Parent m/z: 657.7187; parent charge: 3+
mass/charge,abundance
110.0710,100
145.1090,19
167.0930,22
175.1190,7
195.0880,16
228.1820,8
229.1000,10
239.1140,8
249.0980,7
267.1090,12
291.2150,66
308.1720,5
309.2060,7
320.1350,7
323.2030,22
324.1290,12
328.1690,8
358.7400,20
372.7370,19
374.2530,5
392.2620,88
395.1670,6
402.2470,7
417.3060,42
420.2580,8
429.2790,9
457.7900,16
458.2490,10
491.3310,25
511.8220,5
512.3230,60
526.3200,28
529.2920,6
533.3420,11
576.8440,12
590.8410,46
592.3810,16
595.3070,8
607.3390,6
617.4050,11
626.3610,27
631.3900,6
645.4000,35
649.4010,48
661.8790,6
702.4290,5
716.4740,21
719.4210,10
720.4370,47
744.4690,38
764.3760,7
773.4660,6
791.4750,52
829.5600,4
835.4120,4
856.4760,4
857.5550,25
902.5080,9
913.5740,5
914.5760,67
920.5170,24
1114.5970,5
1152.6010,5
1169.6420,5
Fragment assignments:
291.2150 → y1 +K[+144.1021]
392.2620 → y2 +T
491.3310 → y3 +V
592.3810 → y4 +T
649.4010 → y5 +G
720.4370 → y6 +A
791.4750 → y7 +A
920.5170 → y8 +E
529.2920 → y9^2 +H
1114.5970 → y10 +G
417.3060 → b1 +[+144.1021]-K[+144.1021]
645.4000 → b3 +PM
323.2030 → b3^2
744.4690 → b4 +V
372.7370 → b4^2
857.5550 → b5 +L
429.2790 → b5^2
914.5760 → b6 +G
457.7900 → b6^2
526.3200 → b7^2 +H
590.8410 → b8^2 +E
626.3610 → b9^2 +A
661.8790 → b10^2 +A
374.2530 → y2-18
631.3900 → y5-18
702.4290 → y6-18
773.4660 → y7-18
902.5080 → y8-18
617.4050 → a3
716.4740 → a4
829.5600 → a5
167.0930 → int. GH-28
195.0880 → int. GH
229.1000 → int. PM
239.1140 → int. HE-28
249.0980 → int. HE-18
267.1090 → int. HE
308.1720 → int. LGH
324.1290 → int. GHE
328.1690 → int. PMV
395.1670 → int. GHEA
110.0710 → imm. H
145.1090 → cleaved tag
Suggested sequence: [+144.1021]-K[+144.1021]PMVLGHEAAGTVTK[+144.1021]
Chance of being right: 99%
Molecular formula: C79[13C]9H151N22[15N]3O23S | Mass error: -0.3 ppm | Intensity explained: 83% | Bonds covered: 13 of 14 | From protein: Sorbitol dehydrogenase (Sord, Q64442) | Species: Mus musculus | Precursor neutral mass: 1970.134 Da | Order not fixed by the main ion series: P2-M3

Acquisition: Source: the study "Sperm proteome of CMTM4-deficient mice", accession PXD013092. The sample analysed here came from Mus musculus. Enzyme: trypsin. Acquisition instrument: Q Exactive.